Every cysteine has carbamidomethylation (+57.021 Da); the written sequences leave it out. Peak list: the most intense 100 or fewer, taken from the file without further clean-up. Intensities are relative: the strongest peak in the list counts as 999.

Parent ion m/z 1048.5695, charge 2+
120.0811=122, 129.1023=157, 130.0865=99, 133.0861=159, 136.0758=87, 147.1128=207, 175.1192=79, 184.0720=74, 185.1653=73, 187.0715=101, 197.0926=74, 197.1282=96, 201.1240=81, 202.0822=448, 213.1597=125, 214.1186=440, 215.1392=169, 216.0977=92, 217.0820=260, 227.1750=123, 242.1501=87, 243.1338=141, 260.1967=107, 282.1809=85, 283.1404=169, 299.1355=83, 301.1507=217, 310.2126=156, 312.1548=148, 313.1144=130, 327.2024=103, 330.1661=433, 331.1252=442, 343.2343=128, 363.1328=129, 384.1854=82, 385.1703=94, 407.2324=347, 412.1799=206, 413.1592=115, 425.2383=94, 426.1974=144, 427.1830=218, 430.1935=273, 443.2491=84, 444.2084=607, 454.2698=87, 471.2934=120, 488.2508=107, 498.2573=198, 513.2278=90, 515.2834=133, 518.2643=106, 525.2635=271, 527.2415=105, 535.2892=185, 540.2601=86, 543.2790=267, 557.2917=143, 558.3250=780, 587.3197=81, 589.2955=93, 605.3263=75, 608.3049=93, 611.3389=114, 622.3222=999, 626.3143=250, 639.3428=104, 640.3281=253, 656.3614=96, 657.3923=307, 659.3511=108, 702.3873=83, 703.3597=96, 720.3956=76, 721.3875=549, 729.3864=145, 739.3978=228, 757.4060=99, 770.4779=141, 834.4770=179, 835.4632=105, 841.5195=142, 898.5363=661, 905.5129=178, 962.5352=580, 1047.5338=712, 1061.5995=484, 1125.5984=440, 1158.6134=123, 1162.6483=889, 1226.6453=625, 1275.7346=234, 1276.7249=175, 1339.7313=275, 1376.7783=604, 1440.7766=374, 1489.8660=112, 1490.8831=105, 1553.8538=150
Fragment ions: 129.10 is y1-H2O | 130.09 is y1-NH3 | 136.08 is immonium Y | 147.11 is y1 | 197.09 is b2-NH3 | 214.12 is b2 | 242.15 is int. GAL | 260.20 is y2 | 283.14 is b3-H2O | 301.15 is b3 | 312.15 is int. SEL-H2O | 313.11 is int. NSE-H2O | 330.17 is int. SEL | 331.13 is int. NSE | 343.23 is y3-CH4SO | 363.13 is int. SQM[+15.9949] | 407.23 is y3 | 412.18 is b4-H2O | 430.19 is b4 | 443.25 is int. SELL | 444.21 is int. NSEL | 471.29 is y4-CH4SO | 515.28 is a5 | 518.26 is y4-NH3 | 525.26 is b5-H2O | 535.29 is y4 | 543.28 is b5 | 558.33 is y5-CH4SO | 622.32 is y5 | 656.36 is b6 | 657.39 is y6-CH4SO | 721.39 is y6 | 739.40 is b7-H2O | 757.41 is b7 | 770.48 is y7-CH4SO | 834.48 is y7 | 841.52 is y8-CH4SO | 898.54 is y9-CH4SO | 905.51 is y8 | 962.54 is y9 | 1061.60 is y10-CH4SO | 1125.60 is y10 | 1162.65 is y11-CH4SO | 1226.65 is y11 | 1275.73 is y12-CH4SO | 1276.72 is y12-CH4SO iso1 | 1339.73 is y12 | 1376.78 is y13-CH4SO | 1440.78 is y13 | 1489.87 is y14-CH4SO | 1490.88 is y14-CH4SO iso1 | 1553.85 is y14
Proposed peptide: VNSELLTLTYGALVSQM[+15.9949]LK [0.99]
Modifications: oxidation on M17
Formula: C93H158N22O30S
Matched intensity: 69%
Backbone bonds with an ion: 17 of 18
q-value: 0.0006
Observed mass: 2095.124 Da
Residues whose order the peaks leave open: V1-N2

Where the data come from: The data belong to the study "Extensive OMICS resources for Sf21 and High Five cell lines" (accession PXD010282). Species listed for the study: Spodoptera frugiperda and Trichoplusia ni. Experimental condition: strain: Sf21; material: cells; extract: tryptic peptides, high pH reversed-phase prefractionated; method: MaxQuant Andromeda peak list, HCD FTMS. The proteins underwent trypsin digestion. The peak lists were processed by MaxQuant, which moves fragments of known charge to their 1+ m/z.